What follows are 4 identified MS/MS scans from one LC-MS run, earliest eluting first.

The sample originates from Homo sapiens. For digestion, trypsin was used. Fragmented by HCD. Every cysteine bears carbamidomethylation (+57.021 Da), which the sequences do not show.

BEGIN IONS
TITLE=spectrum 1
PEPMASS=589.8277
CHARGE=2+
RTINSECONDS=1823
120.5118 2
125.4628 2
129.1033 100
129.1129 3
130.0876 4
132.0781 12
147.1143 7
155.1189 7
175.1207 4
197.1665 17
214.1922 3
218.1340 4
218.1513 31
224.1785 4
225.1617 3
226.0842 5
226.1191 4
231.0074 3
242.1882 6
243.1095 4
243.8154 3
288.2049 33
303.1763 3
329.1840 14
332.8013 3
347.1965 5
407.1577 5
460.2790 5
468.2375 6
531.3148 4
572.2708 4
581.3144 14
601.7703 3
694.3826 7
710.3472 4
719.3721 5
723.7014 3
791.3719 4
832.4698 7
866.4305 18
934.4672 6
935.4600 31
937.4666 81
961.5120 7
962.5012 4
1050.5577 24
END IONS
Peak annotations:
y1-H2O	129.1033
y9	937.4666
y2	218.1513
y10	1050.5577
y8	866.4305
y3-H2O	329.1840
precursor-NH3++	581.3144
y1	147.1143
y6	694.3826
b9	961.5120
b8	832.4698
b2	242.1882
y3	347.1965
b7	719.3721
internal AGDY	407.1577
y4	460.2790
b2-H2O	224.1785
y1-NH3	130.0876
y5	531.3148
a2	214.1922
b2-NH3	225.1617
Suggested sequence: KIAGDYAIEAK
Confidence in the match: 0.99
Share of listed intensity explained: 67%
Precursor neutral mass: 1177.641 Da
Order not shown by the fragments: G4-D5

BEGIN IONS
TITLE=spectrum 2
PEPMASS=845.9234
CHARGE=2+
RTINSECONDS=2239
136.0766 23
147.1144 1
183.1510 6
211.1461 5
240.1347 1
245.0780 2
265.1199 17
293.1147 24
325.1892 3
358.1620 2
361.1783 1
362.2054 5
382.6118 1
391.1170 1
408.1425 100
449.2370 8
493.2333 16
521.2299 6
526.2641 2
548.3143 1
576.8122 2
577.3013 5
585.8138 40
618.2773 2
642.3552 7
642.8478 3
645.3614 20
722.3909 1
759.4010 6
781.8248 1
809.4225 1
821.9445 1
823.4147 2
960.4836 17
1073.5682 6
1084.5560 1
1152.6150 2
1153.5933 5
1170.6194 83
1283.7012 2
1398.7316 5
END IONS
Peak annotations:
b3	408.1425
y11	1170.6194
y11++	585.8138
b2	293.1147
imm Y	136.0766
y6	645.3614
y9	960.4836
a2	265.1199
a4	493.2333
y4	449.2370
y12++	642.3552
internal LP-CO	183.1510
y7	759.4010
b4	521.2299
y10	1073.5682
y11-NH3++	577.3013
y11-NH3	1153.5933
y13	1398.7316
internal LP	211.1461
y3	362.2054
internal PIN	325.1892
b5	618.2773
y12	1283.7012
internal EDL	358.1620
internal ED	245.0780
y11-H2O	1152.6150
y11-H2O++	576.8122
internal PINSN	526.2641
y5	548.3143
y1	147.1144
Suggested sequence: YEDLPINSNPVSSQK
Confidence in the match: 0.99
Share of listed intensity explained: 96%
Precursor neutral mass: 1689.832 Da
Order not shown by the fragments: Y1-E2, N7-S8, S13-Q14

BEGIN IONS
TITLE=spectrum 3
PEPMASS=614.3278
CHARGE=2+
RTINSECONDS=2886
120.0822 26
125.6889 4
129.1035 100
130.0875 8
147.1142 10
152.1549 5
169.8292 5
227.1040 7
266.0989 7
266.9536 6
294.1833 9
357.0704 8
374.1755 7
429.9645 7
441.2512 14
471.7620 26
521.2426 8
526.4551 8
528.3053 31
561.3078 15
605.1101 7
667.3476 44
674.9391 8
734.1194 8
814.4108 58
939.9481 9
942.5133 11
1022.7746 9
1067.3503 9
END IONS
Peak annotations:
y1-H2O	129.1035
y6	814.4108
y5	667.3476
y8++	528.3053
imm F	120.0822
y7++	471.7620
b5	561.3078
y3	441.2512
y7	942.5133
y1	147.1142
y2	294.1833
internal FPEF	521.2426
y1-NH3	130.0875
internal FPE	374.1755
internal PE	227.1040
Suggested sequence: GDIKFPEFFK
Confidence in the match: 0.99
Share of listed intensity explained: 79%
Precursor neutral mass: 1226.641 Da
Order not shown by the fragments: G1-D2, P6-E7

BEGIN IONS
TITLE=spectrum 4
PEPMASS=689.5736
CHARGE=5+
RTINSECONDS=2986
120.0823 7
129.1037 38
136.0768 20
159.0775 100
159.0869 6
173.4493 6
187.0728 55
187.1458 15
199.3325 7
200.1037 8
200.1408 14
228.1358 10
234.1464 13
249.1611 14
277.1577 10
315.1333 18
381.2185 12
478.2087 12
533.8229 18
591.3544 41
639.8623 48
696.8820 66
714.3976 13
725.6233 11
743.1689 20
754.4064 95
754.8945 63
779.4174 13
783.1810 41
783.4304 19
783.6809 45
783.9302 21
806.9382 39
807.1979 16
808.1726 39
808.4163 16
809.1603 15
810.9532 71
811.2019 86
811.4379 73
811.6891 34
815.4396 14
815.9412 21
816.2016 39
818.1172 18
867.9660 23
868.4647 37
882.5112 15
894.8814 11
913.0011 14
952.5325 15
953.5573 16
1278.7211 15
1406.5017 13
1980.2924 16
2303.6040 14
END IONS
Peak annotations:
a2	159.0775
y6	754.4064
y14++	810.9532
y12++	696.8820
b2	187.0728
y11++	639.8623
y5	591.3544
y1-H2O	129.1037
y15++ isotope	868.4647
y15++	867.9660
imm Y	136.0768
b3	315.1333
y9++	533.8229
y8	953.5573
y11	1278.7211
y7	882.5112
y2	234.1464
y3	381.2185
imm F	120.0823
Suggested sequence: DAQYLYLKGTKSEVLNIDNPDLAKYPLFSK
Confidence in the match: 0.90
Share of listed intensity explained: 46%
Precursor neutral mass: 3442.832 Da
Order not shown by the fragments: D1-A2, Y4-L15, I17-D18, P20-D21, P26-L27, S29-K30